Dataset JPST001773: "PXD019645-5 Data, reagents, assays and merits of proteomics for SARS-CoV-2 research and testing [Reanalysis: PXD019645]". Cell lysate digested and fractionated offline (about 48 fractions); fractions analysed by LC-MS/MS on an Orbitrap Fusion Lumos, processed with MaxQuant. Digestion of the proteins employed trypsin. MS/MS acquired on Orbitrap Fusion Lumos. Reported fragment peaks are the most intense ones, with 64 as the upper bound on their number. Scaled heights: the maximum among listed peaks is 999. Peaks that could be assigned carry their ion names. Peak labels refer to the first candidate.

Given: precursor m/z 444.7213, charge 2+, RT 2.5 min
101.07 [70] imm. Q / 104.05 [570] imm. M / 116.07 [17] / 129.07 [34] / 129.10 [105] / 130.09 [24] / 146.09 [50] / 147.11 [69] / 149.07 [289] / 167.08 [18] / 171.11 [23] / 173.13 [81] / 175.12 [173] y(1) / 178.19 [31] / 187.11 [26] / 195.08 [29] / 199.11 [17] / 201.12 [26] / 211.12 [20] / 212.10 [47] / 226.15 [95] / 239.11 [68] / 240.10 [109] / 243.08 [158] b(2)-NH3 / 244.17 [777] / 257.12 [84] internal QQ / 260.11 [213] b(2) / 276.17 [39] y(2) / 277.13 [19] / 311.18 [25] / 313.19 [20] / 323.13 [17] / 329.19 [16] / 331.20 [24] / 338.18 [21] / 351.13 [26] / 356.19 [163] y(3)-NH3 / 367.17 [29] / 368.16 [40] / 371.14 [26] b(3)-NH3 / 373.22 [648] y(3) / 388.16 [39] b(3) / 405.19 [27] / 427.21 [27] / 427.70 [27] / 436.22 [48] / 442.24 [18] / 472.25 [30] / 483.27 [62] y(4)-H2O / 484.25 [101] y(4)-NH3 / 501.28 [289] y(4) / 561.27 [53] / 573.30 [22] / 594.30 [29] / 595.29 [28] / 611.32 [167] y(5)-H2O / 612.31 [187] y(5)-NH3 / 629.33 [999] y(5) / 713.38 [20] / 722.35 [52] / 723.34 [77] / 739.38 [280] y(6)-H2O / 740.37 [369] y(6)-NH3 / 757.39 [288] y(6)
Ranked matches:
- MQQQPTR (0.99)
Modified residues: none; Monoisotopic mass: 887.4283 Da; Precursor error: -0.3 ppm; Neutral mass: 887.428 Da